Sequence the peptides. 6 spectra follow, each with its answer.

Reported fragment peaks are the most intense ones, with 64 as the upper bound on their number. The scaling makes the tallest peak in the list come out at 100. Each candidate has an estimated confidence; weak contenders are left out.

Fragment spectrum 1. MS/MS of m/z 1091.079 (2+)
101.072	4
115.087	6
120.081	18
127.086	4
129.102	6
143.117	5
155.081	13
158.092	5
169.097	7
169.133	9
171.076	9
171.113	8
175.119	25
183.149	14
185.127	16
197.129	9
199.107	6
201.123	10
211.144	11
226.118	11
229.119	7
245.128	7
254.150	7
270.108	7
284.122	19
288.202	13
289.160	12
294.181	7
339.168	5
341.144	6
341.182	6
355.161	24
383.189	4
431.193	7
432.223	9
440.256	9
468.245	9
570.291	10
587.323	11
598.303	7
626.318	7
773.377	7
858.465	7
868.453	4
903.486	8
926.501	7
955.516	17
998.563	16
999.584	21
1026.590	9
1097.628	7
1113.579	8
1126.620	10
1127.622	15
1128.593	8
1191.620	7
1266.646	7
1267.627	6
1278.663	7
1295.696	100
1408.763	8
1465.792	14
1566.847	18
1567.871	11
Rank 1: FPGEALTGLPAATPEELALGAR
Confidence: probable
Calculated monoisotopic mass: 2180.1477 Da | Taxon: Homo sapiens
Ions assigned:
101.072	4	unassigned
115.087	6	unassigned
120.081	18	Imm-F
127.086	4	unassigned
129.102	6	unassigned
143.117	5	unassigned
155.081	13	unassigned
158.092	5	y1-NH3
169.097	7	unassigned
169.133	9	unassigned
171.076	9	unassigned
171.113	8	unassigned
175.119	25	y1
183.149	14	unassigned
185.127	16	unassigned
197.129	9	unassigned
199.107	6	unassigned
201.123	10	unassigned
211.144	11	unassigned
226.118	11	unassigned
229.119	7	unassigned
245.128	7	b2
254.150	7	unassigned
270.108	7	unassigned
284.122	19	int(PGE)
288.202	13	unassigned
289.160	12	unassigned
294.181	7	unassigned
339.168	5	unassigned
341.144	6	unassigned
341.182	6	int(PAAT)
355.161	24	int(PGEA)
383.189	4	unassigned
431.193	7	b4
432.223	9	unassigned
440.256	9	unassigned
468.245	9	int(PGEAL)
570.291	10	unassigned
587.323	11	unassigned
598.303	7	unassigned
626.318	7	unassigned
773.377	7	b8
858.465	7	y8
868.453	4	b9-H2O
903.486	8	unassigned
926.501	7	unassigned
955.516	17	y9
998.563	16	unassigned
999.584	21	unassigned
1026.590	9	unassigned
1097.628	7	unassigned
1113.579	8	unassigned
1126.620	10	unassigned
1127.622	15	y11
1128.593	8	unassigned
1191.620	7	unassigned
1266.646	7	unassigned
1267.627	6	unassigned
1278.663	7	y13-NH3
1295.696	100	y13
1408.763	8	y14
1465.792	14	y15
1566.847	18	y16
1567.871	11	unassigned

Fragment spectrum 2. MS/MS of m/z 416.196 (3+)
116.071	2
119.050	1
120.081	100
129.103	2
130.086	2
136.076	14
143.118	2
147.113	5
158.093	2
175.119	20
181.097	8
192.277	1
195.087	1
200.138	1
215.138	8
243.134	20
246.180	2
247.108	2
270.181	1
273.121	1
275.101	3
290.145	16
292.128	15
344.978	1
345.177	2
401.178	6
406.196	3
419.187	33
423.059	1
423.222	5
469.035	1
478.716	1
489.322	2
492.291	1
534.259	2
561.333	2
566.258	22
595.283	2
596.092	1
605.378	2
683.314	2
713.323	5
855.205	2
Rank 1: IEYQFFEDR
Confidence: confident
Calculated monoisotopic mass: 1245.5666 Da | Taxon: Homo sapiens
Ions assigned:
116.071	2	unassigned
119.050	1	unassigned
120.081	100	Imm-F
129.103	2	unassigned
130.086	2	unassigned
136.076	14	Imm-Y
143.118	2	unassigned
147.113	5	unassigned
158.093	2	y1-NH3
175.119	20	y1
181.097	8	unassigned
192.277	1	unassigned
195.087	1	unassigned
200.138	1	unassigned
215.138	8	a2
243.134	20	b2
246.180	2	unassigned
247.108	2	unassigned
270.181	1	unassigned
273.121	1	y2-NH3
275.101	3	unassigned
290.145	16	y2
292.128	15	int(YQ)
344.978	1	unassigned
345.177	2	unassigned
401.178	6	y3-H2O
406.196	3	b3
419.187	33	y3
423.059	1	unassigned
423.222	5	unassigned
469.035	1	unassigned
478.716	1	unassigned
489.322	2	unassigned
492.291	1	unassigned
534.259	2	b4
561.333	2	unassigned
566.258	22	y4
595.283	2	unassigned
596.092	1	unassigned
605.378	2	unassigned
683.314	2	unassigned
713.323	5	y5
855.205	2	unassigned

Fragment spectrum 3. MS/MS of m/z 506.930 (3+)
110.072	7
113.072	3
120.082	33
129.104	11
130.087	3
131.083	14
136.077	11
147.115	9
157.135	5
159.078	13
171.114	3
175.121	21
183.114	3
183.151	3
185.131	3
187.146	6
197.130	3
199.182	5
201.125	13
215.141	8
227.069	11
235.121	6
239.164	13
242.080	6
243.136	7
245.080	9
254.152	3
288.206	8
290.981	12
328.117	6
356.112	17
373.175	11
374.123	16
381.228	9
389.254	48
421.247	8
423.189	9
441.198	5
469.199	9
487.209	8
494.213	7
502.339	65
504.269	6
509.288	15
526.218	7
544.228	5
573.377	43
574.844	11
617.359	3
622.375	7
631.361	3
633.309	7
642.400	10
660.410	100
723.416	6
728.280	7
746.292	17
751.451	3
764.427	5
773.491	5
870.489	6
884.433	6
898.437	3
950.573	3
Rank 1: EDELGSDISALTLR
Confidence: confident
Calculated monoisotopic mass: 1517.7573 Da | Taxon: Homo sapiens
Ions assigned:
110.072	7	unassigned
113.072	3	unassigned
120.082	33	unassigned
129.104	11	unassigned
130.087	3	unassigned
131.083	14	int(SA-CO)
136.077	11	unassigned
147.115	9	unassigned
157.135	5	int(AL-CO)
159.078	13	int(SA)
171.114	3	int(LG)
175.121	21	y1
183.114	3	int(IS-H2O)
183.151	3	unassigned
185.131	3	int(AL)
187.146	6	int(LT-CO)
197.130	3	int(LT-H2O)
199.182	5	unassigned
201.125	13	int(IS)
215.141	8	int(LT)
227.069	11	b2-H2O
235.121	6	unassigned
239.164	13	unassigned
242.080	6	unassigned
243.136	7	int(EL)
245.080	9	b2
254.152	3	unassigned
288.206	8	y2
290.981	12	unassigned
328.117	6	unassigned
356.112	17	b3-H2O
373.175	11	int(LGSD)
374.123	16	b3
381.228	9	unassigned
389.254	48	y3
421.247	8	unassigned
423.189	9	unassigned
441.198	5	unassigned
469.199	9	b4-H2O
487.209	8	b4
494.213	7	unassigned
502.339	65	y4
504.269	6	unassigned
509.288	15	unassigned
526.218	7	b5-H2O
544.228	5	b5
573.377	43	y5
574.844	11	unassigned
617.359	3	unassigned
622.375	7	unassigned
631.361	3	unassigned
633.309	7	unassigned
642.400	10	y6-H2O
660.410	100	y6
723.416	6	unassigned
728.280	7	b7-H2O
746.292	17	b7
751.451	3	unassigned
764.427	5	unassigned
773.491	5	y7
870.489	6	unassigned
884.433	6	unassigned
898.437	3	unassigned
950.573	3	unassigned

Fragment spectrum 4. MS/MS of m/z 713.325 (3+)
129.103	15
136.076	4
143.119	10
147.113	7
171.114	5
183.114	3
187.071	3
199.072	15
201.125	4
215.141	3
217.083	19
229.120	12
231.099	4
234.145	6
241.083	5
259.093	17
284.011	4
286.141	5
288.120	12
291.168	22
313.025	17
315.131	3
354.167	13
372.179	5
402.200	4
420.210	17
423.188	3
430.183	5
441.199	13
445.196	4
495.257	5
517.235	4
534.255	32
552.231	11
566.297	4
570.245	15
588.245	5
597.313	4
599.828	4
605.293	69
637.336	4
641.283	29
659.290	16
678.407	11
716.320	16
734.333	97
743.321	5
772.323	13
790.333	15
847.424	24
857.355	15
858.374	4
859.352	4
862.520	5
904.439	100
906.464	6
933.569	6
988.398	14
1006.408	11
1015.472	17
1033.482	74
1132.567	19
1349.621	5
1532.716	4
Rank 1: EELSEAMSEVEGLEANEGSK
Confidence: confident
Calculated monoisotopic mass: 2136.9369 Da | Taxon: Homo sapiens
Ions assigned:
129.103	15	y1-H2O
136.076	4	unassigned
143.119	10	int(GL-CO)
147.113	7	y1
171.114	5	int(GL)
183.114	3	int(LS-H2O)
187.071	3	int(EG)
199.072	15	int(SE-H2O)
201.125	4	int(LS)
215.141	3	unassigned
217.083	19	int(SE)
229.120	12	int(EV)
231.099	4	a2
234.145	6	y2
241.083	5	b2-H2O
259.093	17	b2
284.011	4	unassigned
286.141	5	int(VEG)
288.120	12	int(SEA)
291.168	22	y3
313.025	17	unassigned
315.131	3	int(EAN)
354.167	13	b3-H2O
372.179	5	b3
402.200	4	y4-H2O
420.210	17	y4
423.188	3	unassigned
430.183	5	unassigned
441.199	13	b4-H2O
445.196	4	int(SEVE)
495.257	5	unassigned
517.235	4	unassigned
534.255	32	y5
552.231	11	unassigned
566.297	4	unassigned
570.245	15	b5-H2O
588.245	5	unassigned
597.313	4	unassigned
599.828	4	unassigned
605.293	69	y6
637.336	4	unassigned
641.283	29	b6-H2O
659.290	16	b6
678.407	11	unassigned
716.320	16	y7-H2O
734.333	97	y7
743.321	5	unassigned
772.323	13	b7-H2O
790.333	15	b7
847.424	24	y8
857.355	15	unassigned
858.374	4	unassigned
859.352	4	b8-H2O
862.520	5	unassigned
904.439	100	y9
906.464	6	unassigned
933.569	6	unassigned
988.398	14	b9-H2O
1006.408	11	b9
1015.472	17	y10-H2O
1033.482	74	y10
1132.567	19	unassigned
1349.621	5	unassigned
1532.716	4	unassigned

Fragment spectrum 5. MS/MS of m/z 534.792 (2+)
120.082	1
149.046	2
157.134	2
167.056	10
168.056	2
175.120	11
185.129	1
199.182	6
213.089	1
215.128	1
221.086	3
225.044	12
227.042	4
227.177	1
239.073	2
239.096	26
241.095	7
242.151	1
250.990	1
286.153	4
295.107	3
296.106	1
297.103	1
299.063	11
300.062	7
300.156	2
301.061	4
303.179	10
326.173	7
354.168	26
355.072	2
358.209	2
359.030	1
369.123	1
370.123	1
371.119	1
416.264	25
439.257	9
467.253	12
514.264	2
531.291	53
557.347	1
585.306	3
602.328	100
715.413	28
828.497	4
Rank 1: [-17.0265]-QELLADIQR
Confidence: confident
Calculated monoisotopic mass: 1067.5611 Da | Taxon: Homo sapiens
Ions assigned:
120.082	1	unassigned
149.046	2	unassigned
157.134	2	int(LA-CO)
167.056	10	unassigned
168.056	2	unassigned
175.120	11	y1
185.129	1	int(LA)
199.182	6	int(LL-CO)
213.089	1	a2
215.128	1	unassigned
221.086	3	unassigned
225.044	12	unassigned
227.042	4	unassigned
227.177	1	int(LL)
239.073	2	unassigned
239.096	26	unassigned
241.095	7	unassigned
242.151	1	int(IQ)
250.990	1	unassigned
286.153	4	y2-NH3
295.107	3	unassigned
296.106	1	unassigned
297.103	1	unassigned
299.063	11	unassigned
300.062	7	unassigned
300.156	2	int(LAD)
301.061	4	unassigned
303.179	10	y2
326.173	7	a3
354.168	26	b3
355.072	2	unassigned
358.209	2	y6²⁺
359.030	1	unassigned
369.123	1	unassigned
370.123	1	unassigned
371.119	1	unassigned
416.264	25	y3
439.257	9	a4
467.253	12	b4
514.264	2	y4-NH3
531.291	53	y4
557.347	1	unassigned
585.306	3	y5-NH3
602.328	100	y5
715.413	28	y6
828.497	4	y7

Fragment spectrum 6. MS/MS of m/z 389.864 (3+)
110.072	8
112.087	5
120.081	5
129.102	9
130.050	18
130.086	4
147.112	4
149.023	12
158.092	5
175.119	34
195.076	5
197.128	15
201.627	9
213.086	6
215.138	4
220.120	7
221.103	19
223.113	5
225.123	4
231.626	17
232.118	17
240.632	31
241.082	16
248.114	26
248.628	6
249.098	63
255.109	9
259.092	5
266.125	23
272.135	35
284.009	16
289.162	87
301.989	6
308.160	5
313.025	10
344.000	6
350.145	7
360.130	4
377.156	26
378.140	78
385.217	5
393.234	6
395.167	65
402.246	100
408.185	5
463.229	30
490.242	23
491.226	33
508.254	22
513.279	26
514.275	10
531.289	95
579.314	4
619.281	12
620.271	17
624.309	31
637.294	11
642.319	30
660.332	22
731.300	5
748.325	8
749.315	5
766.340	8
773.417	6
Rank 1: QHEIEELNR
Confidence: confident
Calculated monoisotopic mass: 1166.5680 Da | Taxon: Homo sapiens
Ions assigned:
110.072	8	Imm-H
112.087	5	Imm-R-NH3
120.081	5	unassigned
129.102	9	unassigned
130.050	18	unassigned
130.086	4	unassigned
147.112	4	unassigned
149.023	12	unassigned
158.092	5	y1-NH3
175.119	34	y1
195.076	5	unassigned
197.128	15	unassigned
201.627	9	y3²⁺
213.086	6	unassigned
215.138	4	unassigned
220.120	7	unassigned
221.103	19	unassigned
223.113	5	unassigned
225.123	4	unassigned
231.626	17	unassigned
232.118	17	unassigned
240.632	31	unassigned
241.082	16	int(EE-H2O)
248.114	26	b2-H2O
248.628	6	unassigned
249.098	63	b2-NH3
255.109	9	unassigned
259.092	5	int(EE)
266.125	23	b2
272.135	35	y2-NH3
284.009	16	unassigned
289.162	87	y2
301.989	6	unassigned
308.160	5	unassigned
313.025	10	unassigned
344.000	6	unassigned
350.145	7	unassigned
360.130	4	unassigned
377.156	26	b3-H2O
378.140	78	b3-NH3
385.217	5	y3-NH3
393.234	6	unassigned
395.167	65	b3
402.246	100	y3
408.185	5	unassigned
463.229	30	unassigned
490.242	23	b4-H2O
491.226	33	b4-NH3
508.254	22	b4
513.279	26	y4-H2O
514.275	10	unassigned
531.289	95	y4
579.314	4	unassigned
619.281	12	b5-H2O
620.271	17	b5-NH3
624.309	31	unassigned
637.294	11	b5
642.319	30	y5-H2O
660.332	22	y5
731.300	5	unassigned
748.325	8	b6-H2O
749.315	5	b6-NH3
766.340	8	b6
773.417	6	y6

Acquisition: The sample was obtained from Homo sapiens. Proteolytic enzyme: trypsin. Fragmented by HCD.